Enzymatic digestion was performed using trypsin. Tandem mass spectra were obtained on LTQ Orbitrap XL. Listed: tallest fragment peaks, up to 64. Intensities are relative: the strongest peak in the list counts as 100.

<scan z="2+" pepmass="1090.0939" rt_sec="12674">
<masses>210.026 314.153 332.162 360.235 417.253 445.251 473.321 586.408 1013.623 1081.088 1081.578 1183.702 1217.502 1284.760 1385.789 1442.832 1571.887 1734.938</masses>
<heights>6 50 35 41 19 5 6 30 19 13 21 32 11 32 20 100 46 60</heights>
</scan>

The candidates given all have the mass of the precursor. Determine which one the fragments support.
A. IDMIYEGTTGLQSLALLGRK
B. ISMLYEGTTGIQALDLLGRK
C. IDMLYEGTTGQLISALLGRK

Answer: B (ISMLYEGTTGIQALDLLGRK).

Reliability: 0.99
What each peak is:
b3-H2O+: 314.153
b3+: 332.162
y3+: 360.235
a4+: 417.253
b4+: 445.251
y4+: 473.321
y5+: 586.408
y9+: 1013.623
precursor-H2O++: 1081.088
precursor-NH3++: 1081.578
y11+: 1183.702
y12+: 1284.760
y13+: 1385.789
y14+: 1442.832
y15+: 1571.887
y16+: 1734.938